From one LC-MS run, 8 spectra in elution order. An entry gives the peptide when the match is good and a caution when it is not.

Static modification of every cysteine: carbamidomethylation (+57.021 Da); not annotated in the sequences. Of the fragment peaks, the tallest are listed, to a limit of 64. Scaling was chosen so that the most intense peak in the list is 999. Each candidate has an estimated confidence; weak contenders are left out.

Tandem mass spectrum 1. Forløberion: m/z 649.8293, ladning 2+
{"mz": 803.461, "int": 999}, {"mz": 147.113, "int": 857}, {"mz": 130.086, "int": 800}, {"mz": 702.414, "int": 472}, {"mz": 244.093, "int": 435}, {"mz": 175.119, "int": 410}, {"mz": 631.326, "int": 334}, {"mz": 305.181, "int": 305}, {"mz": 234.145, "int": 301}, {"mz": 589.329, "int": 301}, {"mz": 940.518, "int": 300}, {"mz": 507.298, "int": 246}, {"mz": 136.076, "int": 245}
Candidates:
1) NENHTLGLNSAK as its M+1 isotope	0.99
Formula: C53H88N18O20
Share of listed intensity explained: 74%
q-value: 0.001
Species: Cajanus cajan
Measured neutral mass: 1297.644 Da (M+1 peak)
Order not fixed by the main ion series: N1-E2, G7-N9, S10-A11
Marked peaks:
mz,ion
803.461,y8
147.113,y1
130.086,y1-NH3
702.414,y7
244.093,b2
305.181,y3
589.329,y6
940.518,y9

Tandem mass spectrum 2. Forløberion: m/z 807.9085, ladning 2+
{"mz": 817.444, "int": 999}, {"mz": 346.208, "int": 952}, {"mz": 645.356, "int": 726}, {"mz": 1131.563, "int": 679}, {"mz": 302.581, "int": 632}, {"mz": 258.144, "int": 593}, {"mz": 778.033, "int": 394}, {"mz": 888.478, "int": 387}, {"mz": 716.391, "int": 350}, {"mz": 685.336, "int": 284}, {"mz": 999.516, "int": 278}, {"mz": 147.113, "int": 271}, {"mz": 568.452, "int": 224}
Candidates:
1) INQQDQATAGQ[+0.9840]IAQK	0.90
Formula: C66H111N21O26
Mass error: +0.9 ppm
Share of listed intensity explained: 82%
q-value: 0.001
Species: Cajanus cajan
Measured neutral mass: 1613.802 Da
Order not fixed by the main ion series: I1-Q4, D5-Q6, G10-I12, A13-Q14
Marked peaks:
mz,ion
817.444,y8
346.208,y3
645.356,y6
1131.563,y11
258.144,y2-NH3
888.478,y9
716.391,y7
685.336,y13-H2O^2
999.516,y10-NH3
147.113,y1

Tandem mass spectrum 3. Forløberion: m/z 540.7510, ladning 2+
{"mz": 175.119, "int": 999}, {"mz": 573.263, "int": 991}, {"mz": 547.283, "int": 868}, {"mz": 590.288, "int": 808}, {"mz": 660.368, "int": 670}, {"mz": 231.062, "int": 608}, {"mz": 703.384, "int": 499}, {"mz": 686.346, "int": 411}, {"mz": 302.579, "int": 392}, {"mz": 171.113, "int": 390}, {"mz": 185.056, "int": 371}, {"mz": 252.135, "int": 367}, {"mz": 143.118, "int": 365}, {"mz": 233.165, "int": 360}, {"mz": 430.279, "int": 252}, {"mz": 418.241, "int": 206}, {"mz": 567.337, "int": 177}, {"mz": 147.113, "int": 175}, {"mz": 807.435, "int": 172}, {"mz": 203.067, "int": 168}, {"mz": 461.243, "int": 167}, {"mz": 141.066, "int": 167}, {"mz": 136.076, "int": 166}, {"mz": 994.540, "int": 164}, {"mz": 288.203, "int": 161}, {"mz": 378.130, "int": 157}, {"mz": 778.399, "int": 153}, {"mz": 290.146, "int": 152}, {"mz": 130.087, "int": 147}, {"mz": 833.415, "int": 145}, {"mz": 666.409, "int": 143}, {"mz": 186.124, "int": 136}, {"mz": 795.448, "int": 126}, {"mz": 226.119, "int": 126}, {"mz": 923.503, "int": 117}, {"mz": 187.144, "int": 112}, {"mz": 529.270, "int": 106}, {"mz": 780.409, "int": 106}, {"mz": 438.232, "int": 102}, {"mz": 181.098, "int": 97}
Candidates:
1) DDFIEK[+43.0058]DR	0.85
Formula: C45H69N13O18
Mass error: -0.8 ppm
Share of listed intensity explained: 43%
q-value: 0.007
Species: Cajanus cajan
Measured neutral mass: 1079.487 Da
Order not fixed by the main ion series: none
Marked peaks:
mz,ion
175.119,y1
573.263,y4-NH3
590.288,y4
231.062,b2
703.384,y5
686.346,y5-NH3
203.067,a2
461.243,y3
378.130,b3
290.146,y2
833.415,y6-NH3

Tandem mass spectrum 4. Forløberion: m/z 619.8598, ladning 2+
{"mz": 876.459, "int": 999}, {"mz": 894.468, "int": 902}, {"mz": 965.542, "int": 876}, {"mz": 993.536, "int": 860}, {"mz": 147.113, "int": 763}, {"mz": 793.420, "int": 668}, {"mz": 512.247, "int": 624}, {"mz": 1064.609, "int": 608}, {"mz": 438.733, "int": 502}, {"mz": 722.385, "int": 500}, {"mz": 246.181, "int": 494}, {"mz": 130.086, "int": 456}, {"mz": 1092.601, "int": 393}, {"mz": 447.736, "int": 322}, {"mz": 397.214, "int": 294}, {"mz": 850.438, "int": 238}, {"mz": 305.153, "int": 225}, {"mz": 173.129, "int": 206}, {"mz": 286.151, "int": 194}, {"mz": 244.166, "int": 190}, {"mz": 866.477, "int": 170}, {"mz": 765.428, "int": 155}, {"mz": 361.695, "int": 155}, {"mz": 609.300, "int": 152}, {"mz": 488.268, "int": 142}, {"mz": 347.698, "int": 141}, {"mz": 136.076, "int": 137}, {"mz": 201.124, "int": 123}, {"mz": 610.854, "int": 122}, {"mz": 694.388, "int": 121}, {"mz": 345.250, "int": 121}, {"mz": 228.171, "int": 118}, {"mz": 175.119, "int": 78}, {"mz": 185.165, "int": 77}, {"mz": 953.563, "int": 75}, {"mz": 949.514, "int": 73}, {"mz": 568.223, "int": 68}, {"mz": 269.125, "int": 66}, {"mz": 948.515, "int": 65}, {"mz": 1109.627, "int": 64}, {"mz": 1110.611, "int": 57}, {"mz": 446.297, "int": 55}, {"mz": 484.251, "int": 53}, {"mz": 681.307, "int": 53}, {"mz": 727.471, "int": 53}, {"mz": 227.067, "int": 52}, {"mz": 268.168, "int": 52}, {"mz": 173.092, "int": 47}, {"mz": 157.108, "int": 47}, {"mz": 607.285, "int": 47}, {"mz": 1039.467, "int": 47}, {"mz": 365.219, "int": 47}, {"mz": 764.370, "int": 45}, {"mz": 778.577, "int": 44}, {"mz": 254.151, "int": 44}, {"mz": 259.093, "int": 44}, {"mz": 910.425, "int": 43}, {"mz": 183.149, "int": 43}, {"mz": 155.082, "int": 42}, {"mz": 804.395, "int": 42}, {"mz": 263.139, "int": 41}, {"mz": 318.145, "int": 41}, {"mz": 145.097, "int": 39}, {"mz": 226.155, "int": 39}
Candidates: none found
Measured neutral mass: 1237.705 Da

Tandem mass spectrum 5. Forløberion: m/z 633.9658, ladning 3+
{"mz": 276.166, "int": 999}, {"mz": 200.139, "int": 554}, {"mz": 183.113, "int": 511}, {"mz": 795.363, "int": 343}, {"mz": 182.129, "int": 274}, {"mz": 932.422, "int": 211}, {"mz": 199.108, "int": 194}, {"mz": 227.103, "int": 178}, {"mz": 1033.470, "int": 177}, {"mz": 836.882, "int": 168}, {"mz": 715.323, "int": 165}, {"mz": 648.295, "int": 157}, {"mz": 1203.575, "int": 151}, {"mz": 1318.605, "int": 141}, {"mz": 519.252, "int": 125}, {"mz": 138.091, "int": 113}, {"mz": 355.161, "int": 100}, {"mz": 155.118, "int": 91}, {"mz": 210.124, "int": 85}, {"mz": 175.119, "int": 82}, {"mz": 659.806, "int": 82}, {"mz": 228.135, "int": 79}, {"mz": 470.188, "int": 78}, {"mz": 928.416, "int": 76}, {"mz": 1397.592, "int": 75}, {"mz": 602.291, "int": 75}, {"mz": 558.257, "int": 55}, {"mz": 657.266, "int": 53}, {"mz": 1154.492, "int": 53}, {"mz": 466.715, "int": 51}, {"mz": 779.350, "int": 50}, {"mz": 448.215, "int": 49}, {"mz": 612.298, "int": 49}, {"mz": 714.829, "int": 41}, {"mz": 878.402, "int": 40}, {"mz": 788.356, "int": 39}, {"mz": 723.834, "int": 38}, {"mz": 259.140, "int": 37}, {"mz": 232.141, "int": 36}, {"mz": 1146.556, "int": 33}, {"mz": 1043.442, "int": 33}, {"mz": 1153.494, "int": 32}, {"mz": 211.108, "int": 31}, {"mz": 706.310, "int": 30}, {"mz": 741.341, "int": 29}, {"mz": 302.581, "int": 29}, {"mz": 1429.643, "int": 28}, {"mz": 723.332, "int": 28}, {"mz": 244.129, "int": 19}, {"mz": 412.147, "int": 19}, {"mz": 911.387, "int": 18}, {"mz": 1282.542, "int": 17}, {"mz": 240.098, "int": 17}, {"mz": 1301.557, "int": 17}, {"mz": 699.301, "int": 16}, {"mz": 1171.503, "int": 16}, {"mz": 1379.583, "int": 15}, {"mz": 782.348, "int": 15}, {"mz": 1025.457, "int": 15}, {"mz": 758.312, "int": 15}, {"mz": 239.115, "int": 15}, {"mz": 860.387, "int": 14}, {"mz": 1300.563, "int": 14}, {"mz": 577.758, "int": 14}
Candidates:
1) QVPEQN[+0.9840]GLTHFEAGDTR	0.99
Formula: C80H122N24O30
Mass error: -0.2 ppm
Share of listed intensity explained: 72%
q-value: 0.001
Species: Cajanus cajan
Measured neutral mass: 1898.876 Da
Order not fixed by the main ion series: Q1-V2, G14-D15
Marked peaks:
mz,ion
276.166,y2
200.139,a2
795.363,y7
932.422,y8
199.108,internal-PE-CO
227.103,internal-PE
1033.470,y9
836.882,y15^2
715.323,y13-NH3^2
648.295,y6
1203.575,y11
1318.605,y12
519.252,y5
355.161,internal-PEQ
210.124,b2-H2O
175.119,y1
659.806,y12^2
228.135,b2
470.188,internal-PEQN[+0.9840]
602.291,y11^2
558.257,y15^3
466.715,y8^2
779.350,y14-H2O^2
448.215,y4
714.829,y13-H2O^2
788.356,y14^2
723.834,y13^2
259.140,y2-NH3
1146.556,y10
211.108,b2-NH3
1429.643,y13-NH3
239.115,internal-TH

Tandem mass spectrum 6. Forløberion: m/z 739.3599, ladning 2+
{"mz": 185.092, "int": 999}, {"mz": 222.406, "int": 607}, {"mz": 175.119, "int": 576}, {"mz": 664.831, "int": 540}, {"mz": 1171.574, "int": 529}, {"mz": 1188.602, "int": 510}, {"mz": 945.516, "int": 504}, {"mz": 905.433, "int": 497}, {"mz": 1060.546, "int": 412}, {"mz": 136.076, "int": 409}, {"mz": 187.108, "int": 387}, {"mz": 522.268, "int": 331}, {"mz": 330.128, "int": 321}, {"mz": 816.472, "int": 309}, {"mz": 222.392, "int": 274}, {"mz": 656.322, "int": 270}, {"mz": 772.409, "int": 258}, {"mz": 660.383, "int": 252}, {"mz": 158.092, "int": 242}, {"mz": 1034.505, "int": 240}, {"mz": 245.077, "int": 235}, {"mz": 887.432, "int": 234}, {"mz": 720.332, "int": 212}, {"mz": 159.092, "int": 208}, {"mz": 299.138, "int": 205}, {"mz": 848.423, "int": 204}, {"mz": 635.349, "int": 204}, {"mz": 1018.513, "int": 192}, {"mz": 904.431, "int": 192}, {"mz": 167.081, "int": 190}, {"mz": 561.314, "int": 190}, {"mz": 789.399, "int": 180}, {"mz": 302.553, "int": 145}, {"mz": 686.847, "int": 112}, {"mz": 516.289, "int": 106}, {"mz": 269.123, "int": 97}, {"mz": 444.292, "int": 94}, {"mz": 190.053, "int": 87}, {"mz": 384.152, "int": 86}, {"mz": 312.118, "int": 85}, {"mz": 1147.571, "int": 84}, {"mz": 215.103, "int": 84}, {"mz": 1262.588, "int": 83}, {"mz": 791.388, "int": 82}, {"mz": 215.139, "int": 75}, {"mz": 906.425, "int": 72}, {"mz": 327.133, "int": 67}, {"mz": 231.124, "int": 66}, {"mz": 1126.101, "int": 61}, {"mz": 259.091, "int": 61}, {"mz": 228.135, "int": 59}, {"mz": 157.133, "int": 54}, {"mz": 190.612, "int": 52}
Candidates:
1) EEALWKEETWR as its M+1 isotope	0.99
Formula: C67H97N17O21
Share of listed intensity explained: 18%
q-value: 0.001
Species: Cajanus cajan
Measured neutral mass: 1476.705 Da (M+1 peak)
Order not fixed by the main ion series: E7-W10
Marked peaks:
mz,ion
175.119,y1
330.128,b3
158.092,y1-NH3
1034.505,y7
720.332,y5
159.092,imm W
848.423,y6
312.118,b3-H2O
1147.571,y8
259.091,b2

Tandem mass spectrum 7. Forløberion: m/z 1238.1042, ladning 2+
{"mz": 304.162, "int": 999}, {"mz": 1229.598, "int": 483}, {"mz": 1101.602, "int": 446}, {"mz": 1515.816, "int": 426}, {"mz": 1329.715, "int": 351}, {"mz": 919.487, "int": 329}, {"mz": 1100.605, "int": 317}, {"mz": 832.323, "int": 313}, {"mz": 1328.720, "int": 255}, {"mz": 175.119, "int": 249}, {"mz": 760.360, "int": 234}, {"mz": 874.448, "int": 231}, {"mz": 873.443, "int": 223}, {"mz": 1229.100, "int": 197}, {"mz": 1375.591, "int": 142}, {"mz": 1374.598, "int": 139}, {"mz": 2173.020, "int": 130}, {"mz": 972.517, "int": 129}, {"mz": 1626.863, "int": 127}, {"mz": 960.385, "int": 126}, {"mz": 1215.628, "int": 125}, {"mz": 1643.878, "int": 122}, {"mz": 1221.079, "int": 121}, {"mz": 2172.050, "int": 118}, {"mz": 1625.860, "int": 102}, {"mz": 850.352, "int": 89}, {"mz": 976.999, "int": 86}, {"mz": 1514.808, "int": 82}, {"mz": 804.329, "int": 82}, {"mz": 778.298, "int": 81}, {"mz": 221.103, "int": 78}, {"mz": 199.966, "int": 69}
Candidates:
1) AGGYSSDGHQSVLDKVINNIDER as its M+1 isotope	0.90
Formula: C103H164N32O39
Share of listed intensity explained: 83%
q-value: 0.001
Species: Cajanus cajan
Measured neutral mass: 2474.194 Da (M+1 peak)
Order not fixed by the main ion series: A1-H9, S11-V12, N18-D21
Marked peaks:
mz,ion
304.162,y2
1229.598,prec-NH3^2 M+1
1101.602,y9 M+1
1515.816,y13 M+1
1329.715,y11 M+1
1100.605,y9
832.323,b9
1328.720,y11
175.119,y1
760.360,y6
874.448,y7 M+1
873.443,y7
1229.100,prec-NH3^2
1375.591,b14 M+1
1374.598,b14
972.517,y8
1626.863,y14-NH3 M+1
960.385,b10
1215.628,y10
1625.860,y14-NH3
1514.808,y13
804.329,a9

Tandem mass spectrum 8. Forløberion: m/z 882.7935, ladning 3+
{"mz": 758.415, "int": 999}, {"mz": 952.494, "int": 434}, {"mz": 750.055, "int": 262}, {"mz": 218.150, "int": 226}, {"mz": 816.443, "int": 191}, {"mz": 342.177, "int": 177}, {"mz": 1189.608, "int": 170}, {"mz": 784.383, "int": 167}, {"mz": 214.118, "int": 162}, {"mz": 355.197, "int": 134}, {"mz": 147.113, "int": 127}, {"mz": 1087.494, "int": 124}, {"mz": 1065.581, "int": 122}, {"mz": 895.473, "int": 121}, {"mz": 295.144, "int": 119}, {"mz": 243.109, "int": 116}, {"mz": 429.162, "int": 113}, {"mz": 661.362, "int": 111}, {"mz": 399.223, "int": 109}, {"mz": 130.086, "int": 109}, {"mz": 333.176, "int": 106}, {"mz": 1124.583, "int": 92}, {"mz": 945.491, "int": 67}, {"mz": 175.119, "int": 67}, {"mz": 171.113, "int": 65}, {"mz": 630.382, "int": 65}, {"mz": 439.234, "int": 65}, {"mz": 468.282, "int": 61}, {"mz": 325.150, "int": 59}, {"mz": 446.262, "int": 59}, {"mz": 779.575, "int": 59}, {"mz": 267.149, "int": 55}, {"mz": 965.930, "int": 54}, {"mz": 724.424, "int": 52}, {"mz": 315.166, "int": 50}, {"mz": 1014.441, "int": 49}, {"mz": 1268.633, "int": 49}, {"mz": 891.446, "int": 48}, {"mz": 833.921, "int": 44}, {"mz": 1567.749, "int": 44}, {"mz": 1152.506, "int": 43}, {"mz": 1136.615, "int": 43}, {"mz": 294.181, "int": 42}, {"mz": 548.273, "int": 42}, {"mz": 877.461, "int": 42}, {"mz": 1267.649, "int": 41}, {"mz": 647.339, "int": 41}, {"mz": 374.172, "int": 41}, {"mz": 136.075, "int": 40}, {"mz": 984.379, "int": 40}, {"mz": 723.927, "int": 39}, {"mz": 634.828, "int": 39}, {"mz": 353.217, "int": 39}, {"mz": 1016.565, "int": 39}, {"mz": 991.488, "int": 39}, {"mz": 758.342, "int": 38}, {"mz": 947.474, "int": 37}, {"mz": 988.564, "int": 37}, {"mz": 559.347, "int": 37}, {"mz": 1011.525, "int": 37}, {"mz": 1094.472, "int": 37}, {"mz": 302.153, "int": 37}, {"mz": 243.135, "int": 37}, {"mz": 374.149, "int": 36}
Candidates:
1) LGLDPEKINVN[+0.9840]GGAMAIGHPLGSTGAR	0.80
Measured neutral mass: 2645.359 Da
Marked peaks:
mz,ion
758.415,y8
952.494,y10
784.383,y17^2
214.118,internal-NV
355.197,internal-PEK
1065.581,y11
895.473,y9
661.362,y7
399.223,b4
1124.583,y23^2
175.119,y1
171.113,b2
439.234,y9-H2O^2
468.282,internal-PEKI
833.921,y18^2
1567.749,y17
1136.615,y12
548.273,y6
877.461,y9-H2O
1267.649,y13
947.474,y20^2
1011.525,y21^2

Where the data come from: organism=Cajanus cajan. Conditions of this sample: material: leaf. Peptides were produced with trypsin as the protease. The instrument in this experiment was Q Exactive HF.